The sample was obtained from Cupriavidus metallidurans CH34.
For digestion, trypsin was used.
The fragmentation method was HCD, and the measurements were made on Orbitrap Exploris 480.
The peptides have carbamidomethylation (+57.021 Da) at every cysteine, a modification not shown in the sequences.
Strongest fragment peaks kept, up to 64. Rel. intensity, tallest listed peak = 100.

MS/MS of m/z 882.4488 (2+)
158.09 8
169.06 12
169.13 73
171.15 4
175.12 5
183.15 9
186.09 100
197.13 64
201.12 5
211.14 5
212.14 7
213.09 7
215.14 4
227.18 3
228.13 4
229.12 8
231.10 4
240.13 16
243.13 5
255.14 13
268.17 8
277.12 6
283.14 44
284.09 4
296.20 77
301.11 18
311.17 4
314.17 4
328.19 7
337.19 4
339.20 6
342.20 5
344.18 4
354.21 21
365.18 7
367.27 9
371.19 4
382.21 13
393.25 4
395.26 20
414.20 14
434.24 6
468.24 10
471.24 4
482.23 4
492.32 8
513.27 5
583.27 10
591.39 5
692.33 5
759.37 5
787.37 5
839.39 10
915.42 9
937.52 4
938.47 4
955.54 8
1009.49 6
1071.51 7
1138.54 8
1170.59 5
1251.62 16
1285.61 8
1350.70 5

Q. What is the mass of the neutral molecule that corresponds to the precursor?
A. The expression (m/z − 1.00728) × 2 evaluates to 1762.883 Da.

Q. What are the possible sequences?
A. NADLVIEAVFEEMGVK [confident]

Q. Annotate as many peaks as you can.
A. y4 434.24, y6 692.33, y7 839.39, y8 938.47, y9 1009.49, y10 1138.54, y11 1251.62, y12 1350.70, b2 186.09, b3 301.11, b4 414.20, b5 513.27, b2-NH3 169.06, b3-NH3 284.09, a2 158.09, internal DLV 328.19, internal VIE 342.20